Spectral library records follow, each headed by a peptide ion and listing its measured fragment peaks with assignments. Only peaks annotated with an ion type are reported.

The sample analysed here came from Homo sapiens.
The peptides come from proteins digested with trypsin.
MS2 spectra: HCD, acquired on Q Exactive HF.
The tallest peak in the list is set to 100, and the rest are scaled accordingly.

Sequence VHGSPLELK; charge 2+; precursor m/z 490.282
743.432 = 100.0 "y7"
720.370 = 21.7 "b7"
599.378 = 26.6 "y5"
440.751 = 99.9 "y8^2+"
431.747 = 9.0 "y8-H2O^2+"
381.189 = 12.2 "b4"
340.188 = 17.7 "int(PLE)"
260.198 = 46.1 "y2"
237.136 = 83.3 "b2"
209.141 = 35.9 "a2"
147.114 = 35.9 "y1"
130.088 = 13.5 "y1-NH3"
129.103 = 20.4 "y1-H2O"
110.072 = 57.3 "immonium H"
Certainty: firm